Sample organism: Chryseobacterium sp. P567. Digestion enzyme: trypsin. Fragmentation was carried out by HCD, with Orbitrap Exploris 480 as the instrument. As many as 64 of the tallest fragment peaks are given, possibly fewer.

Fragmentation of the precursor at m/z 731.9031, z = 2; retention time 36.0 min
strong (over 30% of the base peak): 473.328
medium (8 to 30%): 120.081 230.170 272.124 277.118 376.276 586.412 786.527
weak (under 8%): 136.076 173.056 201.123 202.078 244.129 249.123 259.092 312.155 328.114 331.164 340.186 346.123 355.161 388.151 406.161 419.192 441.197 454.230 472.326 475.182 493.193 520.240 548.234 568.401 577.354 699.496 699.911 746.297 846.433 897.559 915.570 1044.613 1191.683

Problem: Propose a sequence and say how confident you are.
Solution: DGVFEESLLPK(+229.16)
Est. probability: 99%

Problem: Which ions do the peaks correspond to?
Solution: 120.081 is imm. F, 173.056 is b2, 201.123 is internal-SL, 230.170 is cleaved tag, 244.129 is a3, 249.123 is internal-FE-CO, 259.092 is internal-EE, 272.124 is b3, 277.118 is internal-FE, 328.114 is internal-EES-H2O, 346.123 is internal-EES, 376.276 is y1, 388.151 is internal-FEE-H2O, 406.161 is internal-FEE, 419.192 is b4, 473.328 is y2, 493.193 is internal-FEES, 520.240 is a5, 548.234 is b5, 568.401 is y3-H2O, 586.412 is y3, 699.496 is y4, 746.297 is b7-H2O, 786.527 is y5, 897.559 is y6-H2O, 915.570 is y6, 1044.613 is y7, 1191.683 is y8

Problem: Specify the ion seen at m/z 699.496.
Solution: The m/z 699.496 peak is y4, meaning the last 4 residues (LLPK), charge 1+.

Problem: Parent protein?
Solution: Quinol:cytochrome C oxidoreductase (AOB46_08640, A0A0N0ZWH1, Chryseobacterium indologenes), residues 86 to 96 (other genes whose proteins hold it: 2).